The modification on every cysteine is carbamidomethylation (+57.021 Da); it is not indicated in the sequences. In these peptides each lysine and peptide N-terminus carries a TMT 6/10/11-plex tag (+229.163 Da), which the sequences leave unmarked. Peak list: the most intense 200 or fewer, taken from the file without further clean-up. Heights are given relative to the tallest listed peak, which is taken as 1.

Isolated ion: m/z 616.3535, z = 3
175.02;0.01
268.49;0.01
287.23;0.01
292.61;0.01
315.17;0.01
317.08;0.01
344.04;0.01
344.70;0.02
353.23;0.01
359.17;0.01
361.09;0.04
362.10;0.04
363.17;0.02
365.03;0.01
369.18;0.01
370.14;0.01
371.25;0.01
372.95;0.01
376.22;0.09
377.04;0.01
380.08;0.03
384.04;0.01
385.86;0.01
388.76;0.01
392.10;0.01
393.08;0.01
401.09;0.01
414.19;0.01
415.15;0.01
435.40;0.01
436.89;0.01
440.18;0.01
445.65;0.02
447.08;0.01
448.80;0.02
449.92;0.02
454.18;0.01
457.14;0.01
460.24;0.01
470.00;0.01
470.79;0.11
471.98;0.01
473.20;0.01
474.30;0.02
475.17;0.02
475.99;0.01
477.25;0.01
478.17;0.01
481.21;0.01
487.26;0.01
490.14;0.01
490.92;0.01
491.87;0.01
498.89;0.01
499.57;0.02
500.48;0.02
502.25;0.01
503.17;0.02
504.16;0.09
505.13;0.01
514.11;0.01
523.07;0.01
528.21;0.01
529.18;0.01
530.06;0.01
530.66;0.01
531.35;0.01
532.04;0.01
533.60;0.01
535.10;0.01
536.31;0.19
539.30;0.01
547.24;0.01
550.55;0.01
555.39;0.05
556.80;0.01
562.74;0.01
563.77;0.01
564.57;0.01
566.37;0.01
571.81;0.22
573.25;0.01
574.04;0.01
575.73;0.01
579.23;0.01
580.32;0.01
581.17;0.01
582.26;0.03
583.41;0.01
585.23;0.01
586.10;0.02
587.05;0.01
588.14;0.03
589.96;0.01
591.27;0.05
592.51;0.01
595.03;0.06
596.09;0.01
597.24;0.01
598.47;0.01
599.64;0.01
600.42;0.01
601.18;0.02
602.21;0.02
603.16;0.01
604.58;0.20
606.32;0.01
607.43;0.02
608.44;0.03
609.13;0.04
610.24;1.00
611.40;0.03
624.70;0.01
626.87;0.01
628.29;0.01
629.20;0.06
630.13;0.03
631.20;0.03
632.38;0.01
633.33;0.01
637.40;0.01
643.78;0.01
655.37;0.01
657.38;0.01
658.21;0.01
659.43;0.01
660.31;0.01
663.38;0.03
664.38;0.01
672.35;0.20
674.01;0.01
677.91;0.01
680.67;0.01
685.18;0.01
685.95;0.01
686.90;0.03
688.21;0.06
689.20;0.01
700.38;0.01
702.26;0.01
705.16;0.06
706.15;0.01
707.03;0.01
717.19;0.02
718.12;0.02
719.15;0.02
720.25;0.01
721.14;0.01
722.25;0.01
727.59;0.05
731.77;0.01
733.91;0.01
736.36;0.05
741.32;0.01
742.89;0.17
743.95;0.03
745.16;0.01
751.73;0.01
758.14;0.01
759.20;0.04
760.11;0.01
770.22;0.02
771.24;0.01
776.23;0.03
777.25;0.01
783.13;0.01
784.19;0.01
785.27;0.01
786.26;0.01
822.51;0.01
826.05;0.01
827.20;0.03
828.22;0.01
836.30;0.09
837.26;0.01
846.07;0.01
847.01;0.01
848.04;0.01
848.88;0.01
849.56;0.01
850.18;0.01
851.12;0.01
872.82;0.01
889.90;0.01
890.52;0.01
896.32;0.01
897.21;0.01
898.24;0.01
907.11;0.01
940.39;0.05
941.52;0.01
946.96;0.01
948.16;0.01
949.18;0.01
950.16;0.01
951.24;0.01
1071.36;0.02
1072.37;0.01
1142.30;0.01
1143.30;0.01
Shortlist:
1. GQELIGLMANSQK - 99%
Modifications: only the fixed ones | Formula: C74[13C]8H141N19[15N]2O24S | Calculated mass: 1846.0388 Da | Precursor mass error: -0.1 ppm | Matched intensity: 52% | Bonds covered: 8 of 12 | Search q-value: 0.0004 | Taxon: Mus musculus | Measured neutral mass: 1846.039 Da | Order taken from the database: G1-I5
Annotated peaks:
m/z 376.22: y1+
m/z 377.04: y1+ isotope
m/z 470.79: b7++
m/z 504.16: y2+
m/z 505.13: y2+ isotope
m/z 536.31: b8++
m/z 571.81: b9++
m/z 591.27: y3+
m/z 610.24: precursor-H2O+++
m/z 663.38: b11-H2O++
m/z 672.35: b11++
m/z 688.21: y4-NH3+
m/z 689.20: y4-NH3+ isotope
m/z 705.16: y4+
m/z 706.15: y4+ isotope
m/z 736.36: b12++
m/z 759.20: y5-NH3+
m/z 760.11: y5-NH3+ isotope
m/z 770.22: b5+
m/z 771.24: b5+ isotope
m/z 776.23: y5+
m/z 777.25: y5+ isotope
m/z 827.20: b6+
m/z 828.22: b6+ isotope
m/z 940.39: b7+
m/z 941.52: b7+ isotope

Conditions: Sample origin: Mus musculus. The proteins underwent trypsin digestion. The fragments were produced by CID. Expect fragment mass errors of up to 0.5 m/z.